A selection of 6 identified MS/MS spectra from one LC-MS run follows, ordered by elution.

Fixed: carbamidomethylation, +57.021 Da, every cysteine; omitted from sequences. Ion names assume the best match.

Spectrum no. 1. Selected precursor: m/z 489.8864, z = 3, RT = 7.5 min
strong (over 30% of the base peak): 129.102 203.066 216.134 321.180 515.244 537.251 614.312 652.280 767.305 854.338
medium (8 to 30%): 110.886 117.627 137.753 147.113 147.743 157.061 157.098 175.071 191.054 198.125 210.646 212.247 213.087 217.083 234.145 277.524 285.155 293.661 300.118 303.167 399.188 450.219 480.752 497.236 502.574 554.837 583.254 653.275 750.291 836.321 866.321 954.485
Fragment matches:
m/z 147.113: y1 +K
m/z 234.145: y2 +S
m/z 321.180: y3 +S
m/z 450.219: y4 +E
m/z 537.251: y5 +S
m/z 652.280: y6 +D
m/z 767.305: y7 +D
m/z 854.338: y8 +S
m/z 216.134: b2 +SK
m/z 303.167: b3 +S
m/z 515.244: b5 +PD
m/z 614.312: b6 +V
m/z 129.102: y1-H2O
m/z 836.321: y8-H2O
m/z 198.125: b2-H2O
m/z 285.155: b3-H2O
m/z 497.236: b5-H2O
m/z 157.061: internal-SS-H2O
m/z 175.071: internal-SS
m/z 203.066: internal-SD
m/z 213.087: internal-PD
m/z 217.083: internal-SE
m/z 300.118: internal-SPD
m/z 399.188: internal-SPDV
Peptide call: SKSPDVSDDSESSK
Conf.: very high
Molecular formula: C57H94N16O29; Precursor error: +0.1 ppm; Residues the ladder does not order: S1-K2, P4-D5

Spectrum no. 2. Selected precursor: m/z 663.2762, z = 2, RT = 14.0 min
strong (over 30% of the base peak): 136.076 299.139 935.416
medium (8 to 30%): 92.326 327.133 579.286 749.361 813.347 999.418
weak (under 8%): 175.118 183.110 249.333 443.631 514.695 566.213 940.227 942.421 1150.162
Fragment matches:
m/z 175.118: y1 +R
m/z 579.286: y5
m/z 813.347: y7 +SM[+15.9949]
m/z 999.418: y9 +GE
m/z 327.133: b2 +YY
m/z 935.416: y9-CH4SO
m/z 299.139: a2
m/z 136.076: imm. Y
Peptide call: YYGESM[+15.9949]PYGSR
Conf.: high
Molecular formula: C58H80N14O20S; Precursor error: -1.2 ppm; Residues the ladder does not order: G3-E4, S5-M6, P7-S10

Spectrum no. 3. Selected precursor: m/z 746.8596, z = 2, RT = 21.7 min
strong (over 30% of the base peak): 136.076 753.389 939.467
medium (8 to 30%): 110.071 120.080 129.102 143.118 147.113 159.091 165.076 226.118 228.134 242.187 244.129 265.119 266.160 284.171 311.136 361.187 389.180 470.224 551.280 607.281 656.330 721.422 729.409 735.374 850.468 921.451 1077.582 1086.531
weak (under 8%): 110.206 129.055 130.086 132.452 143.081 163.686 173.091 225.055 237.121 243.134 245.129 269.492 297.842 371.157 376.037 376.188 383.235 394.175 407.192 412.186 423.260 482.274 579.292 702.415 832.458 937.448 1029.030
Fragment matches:
m/z 147.113: y1 +K
m/z 284.171: y2 +H
m/z 383.235: y3 +V
m/z 656.330: y6 +GSE
m/z 753.389: y7 +P
m/z 939.467: y8 +W
m/z 1086.531: y9 +F
m/z 143.081: b2 +AA
m/z 244.129: b3 +T
m/z 407.192: b4 +Y
m/z 129.102: y1-H2O
m/z 130.086: y1-NH3
m/z 266.160: y2-H2O
m/z 735.374: y7-H2O
m/z 921.451: y8-H2O
m/z 226.118: b3-H2O
m/z 389.180: b4-H2O
m/z 173.091: internal-AT
m/z 237.121: internal-TY-CO
m/z 265.119: internal-TY
m/z 311.136: internal-YF
m/z 371.157: internal-PGSE
m/z 394.175: internal-TYF-H2O
m/z 412.186: internal-TYF
m/z 470.224: internal-PGSEV
m/z 607.281: internal-PGSEVH
m/z 110.071: imm. H
m/z 120.080: imm. F
m/z 136.076: imm. Y
m/z 159.091: imm. W
Peptide call: AATYFWPGSEVHK
Conf.: high
Molecular formula: C71H97N17O19; Precursor error: -6.7 ppm; Residues the ladder does not order: G8-E10

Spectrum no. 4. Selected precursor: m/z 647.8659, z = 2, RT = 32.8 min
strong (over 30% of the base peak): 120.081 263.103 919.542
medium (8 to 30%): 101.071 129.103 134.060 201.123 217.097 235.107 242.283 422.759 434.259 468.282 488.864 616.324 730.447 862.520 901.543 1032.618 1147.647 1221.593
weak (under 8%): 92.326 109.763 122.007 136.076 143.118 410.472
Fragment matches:
m/z 434.259: y4
m/z 862.520: y8
m/z 919.542: y9 +G
m/z 1032.618: y10 +L
m/z 1147.647: y11 +D
m/z 263.103: b2 +FD
m/z 129.103: y1-H2O
m/z 422.759: y8-H2O++
m/z 901.543: y9-H2O
m/z 235.107: a2
m/z 201.123: internal-LS
m/z 120.081: imm. F
Peptide call: FDLGTLTLSSLK
Conf.: high
Molecular formula: C59H99N13O19; Precursor error: -0.6 ppm; Residues the ladder does not order: T5-L8, S9-K12

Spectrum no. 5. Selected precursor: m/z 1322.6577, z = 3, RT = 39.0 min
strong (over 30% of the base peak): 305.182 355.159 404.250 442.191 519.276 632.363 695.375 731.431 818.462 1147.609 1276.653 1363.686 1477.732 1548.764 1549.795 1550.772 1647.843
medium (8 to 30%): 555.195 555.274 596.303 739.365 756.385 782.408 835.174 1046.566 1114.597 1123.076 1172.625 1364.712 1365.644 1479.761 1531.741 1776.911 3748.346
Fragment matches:
m/z 305.182: y3 +GTK
m/z 404.250: y4 +V
m/z 519.276: y5 +D
m/z 632.363: y6 +L
m/z 731.431: y7 +V
m/z 818.462: y8 +S
m/z 1046.566: y10 +DL
m/z 1147.609: y11 +T
m/z 1276.653: y12 +E
m/z 1363.686: y13 +S
m/z 1477.732: y14 +N
m/z 739.365: y14++
m/z 1548.764: y15 +A
m/z 1647.843: y16 +V
m/z 1531.741: y15-NH3
m/z 355.159: internal-PEQ
m/z 442.191: internal-SPEQ
m/z 596.303: internal-PEQIQ
Peptide call: TSDTLGSIADSVYGGLVSPEQIQVANSETDLSVLDVGTK
Conf.: high
Molecular formula: C169H277N43O66; Precursor error: -3.2 ppm; Residues the ladder does not order: T1-Q23, D30-L31, G37-K39

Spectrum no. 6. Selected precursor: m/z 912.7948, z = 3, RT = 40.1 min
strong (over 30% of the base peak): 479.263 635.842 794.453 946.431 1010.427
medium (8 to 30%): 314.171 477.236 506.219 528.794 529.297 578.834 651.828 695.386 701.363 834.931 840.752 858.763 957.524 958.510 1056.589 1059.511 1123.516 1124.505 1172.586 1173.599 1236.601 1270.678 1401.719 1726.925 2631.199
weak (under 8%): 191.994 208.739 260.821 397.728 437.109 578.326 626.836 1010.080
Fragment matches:
m/z 1010.427: y8
m/z 1123.516: y9 +L
m/z 1236.601: y10 +L
m/z 695.386: b6
m/z 794.453: b7 +V
m/z 397.728: b7++
m/z 957.524: b8 +Y
m/z 479.263: b8++
m/z 1056.589: b9 +V
m/z 528.794: b9++
m/z 578.326: b10++ +V
m/z 1270.678: b11 +D
m/z 635.842: b11++
m/z 1401.719: b12 +M
m/z 701.363: b12++
m/z 1726.925: b15 +VLL
m/z 946.431: y8-CH4SO
m/z 1059.511: y9-CH4SO
m/z 626.836: b11-H2O++
m/z 314.171: internal-VVD
m/z 477.236: internal-YVVD
m/z 529.297: b9++ 13C
Peptide call: QERPLAVYVVDMVLLPEEM[+15.9949]FGER
Conf.: high
Molecular formula: C122H194N30O37S2; Precursor error: -1.3 ppm; Residues the ladder does not order: Q1-A6, P16-R23

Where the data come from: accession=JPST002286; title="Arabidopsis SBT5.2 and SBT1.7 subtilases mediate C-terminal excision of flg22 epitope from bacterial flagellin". The sample: organism: Arabidopsis thaliana; strain: Columbia; material: native 2D gel piece of submerged culture medium; genotype: wild type; medium: B5 liquid medium with 1% sucrose; extract: in-gel Lys-C/trypsin digest. The digest was prepared with trypsin. Spectra were recorded on Q Exactive using HCD fragmentation.